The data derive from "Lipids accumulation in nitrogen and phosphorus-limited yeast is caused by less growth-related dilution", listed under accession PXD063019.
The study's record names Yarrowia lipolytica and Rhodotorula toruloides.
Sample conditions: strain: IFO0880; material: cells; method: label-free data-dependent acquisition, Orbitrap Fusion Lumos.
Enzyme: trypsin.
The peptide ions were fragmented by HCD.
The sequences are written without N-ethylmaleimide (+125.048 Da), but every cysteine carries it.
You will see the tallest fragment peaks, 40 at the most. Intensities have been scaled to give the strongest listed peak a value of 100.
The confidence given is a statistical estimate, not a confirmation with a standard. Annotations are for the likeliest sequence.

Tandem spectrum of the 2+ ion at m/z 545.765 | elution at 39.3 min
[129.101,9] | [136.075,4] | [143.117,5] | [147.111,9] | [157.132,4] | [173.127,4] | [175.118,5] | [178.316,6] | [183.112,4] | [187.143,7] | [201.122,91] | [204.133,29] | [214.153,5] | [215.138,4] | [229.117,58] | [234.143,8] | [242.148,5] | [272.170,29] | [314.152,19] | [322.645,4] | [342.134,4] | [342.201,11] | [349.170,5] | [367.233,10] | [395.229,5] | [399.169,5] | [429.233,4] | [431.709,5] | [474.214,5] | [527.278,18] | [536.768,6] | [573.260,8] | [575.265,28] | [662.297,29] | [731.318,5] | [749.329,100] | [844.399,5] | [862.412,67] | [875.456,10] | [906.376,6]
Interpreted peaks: 147.11 [y1], 234.14 [y2], 349.17 [y3], 575.27 [y5], 662.30 [y6], 749.33 [y7], 862.41 [y8], 431.71 [y8^2], 229.12 [b2], 342.20 [b3], 429.23 [b4], 129.10 [y1-H2O], 322.65 [y6-H2O^2], 731.32 [y7-H2O], 844.40 [y8-H2O], 201.12 [a2]
Peptide call: DLLSSPEDSK
Conf.: very high
Competing matches: n/a
PTMs: none
Elemental formula: C45H75N11O20
Calculated monoisotopic mass: 1089.5190 Da
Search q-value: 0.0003
Neutral mass: 1089.515 Da
Residues the ladder does not order: D1-L2, P6-E7